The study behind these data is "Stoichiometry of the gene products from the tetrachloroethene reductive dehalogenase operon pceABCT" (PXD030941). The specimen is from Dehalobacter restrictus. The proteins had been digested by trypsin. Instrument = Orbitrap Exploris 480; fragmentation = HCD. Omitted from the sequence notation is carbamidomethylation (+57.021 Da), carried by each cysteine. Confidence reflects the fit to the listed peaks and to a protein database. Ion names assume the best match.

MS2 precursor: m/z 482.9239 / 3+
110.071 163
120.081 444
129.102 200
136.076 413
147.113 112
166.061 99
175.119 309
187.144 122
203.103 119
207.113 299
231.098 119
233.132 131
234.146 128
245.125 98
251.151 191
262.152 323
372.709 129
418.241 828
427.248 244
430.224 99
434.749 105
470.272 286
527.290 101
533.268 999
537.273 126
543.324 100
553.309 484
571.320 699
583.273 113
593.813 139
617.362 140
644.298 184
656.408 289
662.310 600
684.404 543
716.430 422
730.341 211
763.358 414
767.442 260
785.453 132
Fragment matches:
- y1, 175.119
- y2, 262.152
- y4, 418.241
- y5, 533.268
- y6, 662.310
- y7, 763.358
- b4, 470.272
- b5, 571.320
- b6, 684.404
- b7, 785.453
- y2-NH3, 245.125
- y6-H2O, 644.298
- b5-H2O, 553.309
- b7-H2O, 767.442
- a5, 543.324
- a6, 656.408
- int TE-CO, 203.103
- int TE, 231.098
Call: DRVVTLTEN[Deamidated]GVSR (confidence 0.99)
Theoretical neutral mass: 1445.7474 Da
Precursor error: +1.7 ppm
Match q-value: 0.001
From protein: Protein translocase subunit SecA (secA, A0A857DLM9)
Protein positions: 255-267
Species: Dehalobacter restrictus
Neutral mass: 1445.750 Da
Residues whose order the peaks leave open: D1-V4, G10-V11